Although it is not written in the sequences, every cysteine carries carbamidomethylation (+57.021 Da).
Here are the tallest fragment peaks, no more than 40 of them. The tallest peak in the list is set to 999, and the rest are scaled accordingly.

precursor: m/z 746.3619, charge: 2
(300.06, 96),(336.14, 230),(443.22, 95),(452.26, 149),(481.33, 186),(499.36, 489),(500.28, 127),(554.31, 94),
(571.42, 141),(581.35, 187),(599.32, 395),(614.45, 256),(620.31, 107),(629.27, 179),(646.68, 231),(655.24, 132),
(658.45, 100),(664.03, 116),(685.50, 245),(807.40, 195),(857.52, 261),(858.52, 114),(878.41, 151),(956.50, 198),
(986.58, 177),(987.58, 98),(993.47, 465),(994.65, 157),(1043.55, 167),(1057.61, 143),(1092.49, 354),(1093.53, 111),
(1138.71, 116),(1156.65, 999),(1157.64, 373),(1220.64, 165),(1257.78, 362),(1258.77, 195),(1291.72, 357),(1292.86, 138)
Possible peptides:
#1 TVAKVN[Deamidated]AGDEGITSE 0.99
Modifications: deamidation on N6 | Molecular formula: C61H102N16O27 | Calculated mass: 1490.7100 Da | Precursor error: -0.5 ppm | Backbone bonds with an ion: 11 of 14 | Source protein: Iron-sulfur cluster biogenesis chaperone, mitochondrial (ssc1, P22774) | Taxon: Schizosaccharomyces pombe
Fragment ions:
336.14: y3 +TSE
807.40: y8
878.41: y9 +A
993.47: y10 +N[Deamidated]
1092.49: y11 +V
1220.64: y12 +K
1291.72: y13 +A
499.36: b5
614.45: b6 +N[Deamidated]
685.50: b7 +A
857.52: b9 +GD
986.58: b10 +E
1043.55: b11 +G
1156.65: b12 +I
1257.78: b13 +T
481.33: b5-H2O
1138.71: b12-H2O
500.28: b5 M+1
858.52: b9 M+1
987.58: b10 M+1
994.65: y10 M+1
1093.53: y11 M+1
1157.64: b12 M+1
1258.77: b13 M+1
1292.86: y13 M+1

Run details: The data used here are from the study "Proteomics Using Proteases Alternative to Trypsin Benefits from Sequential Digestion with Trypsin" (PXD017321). The biological source of the sample is Schizosaccharomyces pombe OY26. The sample: strain: oy26; material: whole cell lysate; extract: in-gel digest with GluC. Digestion of the proteins employed Glu-C. The fragmentation method was CID, and the measurements were made on LTQ Orbitrap Elite. The fragment scans are low resolution (about ±0.5 m/z).